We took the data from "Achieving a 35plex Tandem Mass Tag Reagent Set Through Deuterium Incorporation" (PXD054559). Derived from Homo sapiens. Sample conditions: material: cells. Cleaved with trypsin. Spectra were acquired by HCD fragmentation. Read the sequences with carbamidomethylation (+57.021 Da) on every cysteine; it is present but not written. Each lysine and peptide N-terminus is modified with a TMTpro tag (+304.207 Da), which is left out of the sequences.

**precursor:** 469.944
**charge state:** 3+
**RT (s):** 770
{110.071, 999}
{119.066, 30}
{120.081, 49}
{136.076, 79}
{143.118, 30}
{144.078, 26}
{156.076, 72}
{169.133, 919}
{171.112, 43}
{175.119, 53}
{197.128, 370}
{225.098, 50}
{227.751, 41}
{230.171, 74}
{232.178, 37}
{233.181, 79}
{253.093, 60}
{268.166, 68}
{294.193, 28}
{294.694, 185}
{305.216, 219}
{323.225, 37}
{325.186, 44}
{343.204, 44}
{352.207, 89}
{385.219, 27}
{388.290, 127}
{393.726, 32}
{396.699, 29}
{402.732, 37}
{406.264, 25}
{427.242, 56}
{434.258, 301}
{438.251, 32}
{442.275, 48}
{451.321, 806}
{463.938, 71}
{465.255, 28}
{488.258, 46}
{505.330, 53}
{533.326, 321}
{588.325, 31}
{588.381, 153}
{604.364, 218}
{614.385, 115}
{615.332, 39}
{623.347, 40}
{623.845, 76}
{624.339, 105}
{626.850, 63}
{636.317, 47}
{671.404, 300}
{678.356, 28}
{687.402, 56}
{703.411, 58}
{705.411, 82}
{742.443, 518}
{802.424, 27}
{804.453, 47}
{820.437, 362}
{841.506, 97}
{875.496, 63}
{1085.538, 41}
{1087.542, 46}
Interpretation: EVATDHK - 90%
Calculated mass: 1406.8015 Da; Bonds covered: 6 of 6; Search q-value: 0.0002; Protein match: Rho guanine nucleotide exchange factor 1 (ARHGEF1, Q92888); Residues: 717-723; Protein's organism: Homo sapiens; Measured neutral mass: 1406.810 Da; Order not fixed by the main ion series: none
Fragment matches: immonium H = 110.071, internal VA-CO = 143.118, internal VA = 171.112, internal DH-CO = 225.098, internal DH = 253.093, y2(2+) = 294.694, cleaved tag = 305.216, y3-H2O(2+) = 343.204, y3(2+) = 352.207, y4-H2O(2+) = 393.726, y4(2+) = 402.732, a1 = 406.264, b1 = 434.258, y5(2+) = 438.251, y1 = 451.321, parent-H2O(3+) = 463.938, a2 = 505.330, b2 = 533.326, y2 = 588.381, b3 = 604.364, b4-H2O = 687.402, y3 = 703.411, b4 = 705.411, b5-H2O = 802.424, y4 = 804.453, b5 = 820.437, y5 = 875.496